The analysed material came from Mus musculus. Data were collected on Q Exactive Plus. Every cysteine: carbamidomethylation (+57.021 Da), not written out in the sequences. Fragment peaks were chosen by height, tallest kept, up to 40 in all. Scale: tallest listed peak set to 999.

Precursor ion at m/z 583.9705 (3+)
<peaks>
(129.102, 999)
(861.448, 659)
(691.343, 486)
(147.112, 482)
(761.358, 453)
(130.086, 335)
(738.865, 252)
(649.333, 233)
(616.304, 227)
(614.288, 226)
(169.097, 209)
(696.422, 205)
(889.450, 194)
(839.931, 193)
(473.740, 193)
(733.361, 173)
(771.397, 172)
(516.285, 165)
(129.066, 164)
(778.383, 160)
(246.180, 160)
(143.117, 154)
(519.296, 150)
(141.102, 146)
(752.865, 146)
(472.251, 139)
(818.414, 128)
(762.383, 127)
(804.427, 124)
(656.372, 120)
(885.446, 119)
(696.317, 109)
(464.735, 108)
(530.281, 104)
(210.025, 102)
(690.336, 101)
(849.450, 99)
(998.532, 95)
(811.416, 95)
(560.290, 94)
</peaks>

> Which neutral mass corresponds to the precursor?
The m/z less the proton mass (1.00728), all multiplied by 3, is 1748.890 Da.

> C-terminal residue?
Lysine [K].

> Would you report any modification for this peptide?
No, none.

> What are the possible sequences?
AGAEREFKGLGDCLVK (prob. 99%)

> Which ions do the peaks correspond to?
147.112 y_1
246.180 y_2
519.296 y_4
691.343 y_6
804.427 y_7
861.448 y_8
811.416 y_14(2+)
839.931 y_15(2+)
129.066 b_2
614.288 b_6
761.358 b_7
889.450 b_8
473.740 b_9(2+)
530.281 b_10(2+)
616.304 b_12(2+)
696.317 b_13(2+)
752.865 b_14(2+)
129.102 y_1-H2O
130.086 y_1-NH3
560.290 y_10-NH3(2+)
464.735 b_9-H2O(2+)
733.361 a_7

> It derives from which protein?
ADP/ATP translocase 2 (Slc25a5, P51881), residues 148 to 163.

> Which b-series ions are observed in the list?
b2, b6, b7, b8, b9, b10, b12, b13 and b14.

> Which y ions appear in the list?
y1, y2, y4, y6, y7, y8, y14 and y15.